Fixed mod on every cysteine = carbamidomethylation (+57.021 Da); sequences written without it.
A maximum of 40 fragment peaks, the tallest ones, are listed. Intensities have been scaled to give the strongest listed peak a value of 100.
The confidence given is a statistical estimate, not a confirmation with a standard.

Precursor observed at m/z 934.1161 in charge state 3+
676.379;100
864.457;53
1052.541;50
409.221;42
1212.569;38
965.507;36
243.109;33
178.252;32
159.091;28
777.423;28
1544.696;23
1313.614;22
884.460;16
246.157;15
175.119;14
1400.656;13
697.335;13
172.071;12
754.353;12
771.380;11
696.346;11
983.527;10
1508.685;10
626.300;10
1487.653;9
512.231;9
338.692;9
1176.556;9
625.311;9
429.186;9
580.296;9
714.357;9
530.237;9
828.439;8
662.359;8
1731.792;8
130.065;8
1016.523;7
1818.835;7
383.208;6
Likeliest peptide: NGAWTLAGIVSWGSSTCSTSTPAVYAR - 99%
Modifications: only the fixed ones | Formula: C122H186N34O40S | Calculated mass: 2799.3286 Da | Neutral mass: 2799.326 Da | Order taken from the database: N1-G2, L6-A7, S11-W12, G13-S14, P22-V24
Assignments:
676.379,y_6+
864.457,y_8+
1052.541,y_10+
409.221,y_3+
1212.569,y_11+
965.507,y_9+
243.109,b_3+
159.091,W immonium
777.423,y_7+
1544.696,y_15+
1313.614,y_12+
884.460,b_9+
246.157,y_2+
175.119,y_1+
1400.656,y_13+
697.335,b_7-NH3+
172.071,b_2+
754.353,b_8-NH3+
771.380,b_8+
696.346,b_7-H2O+
983.527,b_10+
626.300,b_6-NH3+
512.231,b_5-H2O+
338.692,y_6++
625.311,b_6-H2O+
429.186,b_4+
714.357,b_7+
530.237,b_5+
1731.792,b_17-NH3+
1818.835,b_18-NH3+

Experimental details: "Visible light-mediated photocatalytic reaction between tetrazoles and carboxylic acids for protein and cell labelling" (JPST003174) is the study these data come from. Proteolysis: trypsin. Ions fragmented via HCD.